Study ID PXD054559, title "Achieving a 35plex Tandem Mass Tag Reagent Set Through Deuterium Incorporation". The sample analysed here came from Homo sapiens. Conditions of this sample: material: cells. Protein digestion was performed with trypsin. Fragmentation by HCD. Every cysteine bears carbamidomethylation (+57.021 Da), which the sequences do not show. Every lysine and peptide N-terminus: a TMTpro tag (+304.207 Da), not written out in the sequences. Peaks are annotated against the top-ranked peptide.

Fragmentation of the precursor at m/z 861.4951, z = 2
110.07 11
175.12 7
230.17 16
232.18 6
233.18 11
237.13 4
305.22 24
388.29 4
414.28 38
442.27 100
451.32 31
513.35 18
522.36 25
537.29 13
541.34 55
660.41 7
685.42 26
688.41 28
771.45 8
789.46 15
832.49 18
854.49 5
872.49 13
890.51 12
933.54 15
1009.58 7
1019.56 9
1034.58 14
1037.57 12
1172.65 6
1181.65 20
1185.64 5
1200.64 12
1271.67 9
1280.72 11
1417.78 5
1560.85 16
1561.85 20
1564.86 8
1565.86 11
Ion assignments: 110.07 imm. H; 305.22 cleaved tag; 414.28 a1; 442.27 b1; 451.32 y1; 513.35 a2; 522.36 y2; 541.34 b2; 660.41 a3; 685.42 y3; 688.41 b3; 771.45 b4-H2O; 789.46 b4; 832.49 y4; 872.49 b5-H2O; 890.51 b5; 933.54 y5; 1009.58 a6; 1019.56 b6-H2O; 1034.58 y6; 1037.57 b6; 1172.65 a7; 1181.65 y7; 1200.64 b7; 1271.67 b8; 1280.72 y8
Candidate: HVFTTFYAK
P(correct): 99%
Elemental formula: C71[13C]14H126N14[15N]4O19
Error: -2.4 ppm
Intensity explained: 81%
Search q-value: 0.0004
Source protein: Transmembrane protein 70, mitochondrial (TMEM70, Q9BUB7)
Position in protein: 207-215
Neutral mass: 1720.976 Da
Order not fixed by the main ion series: none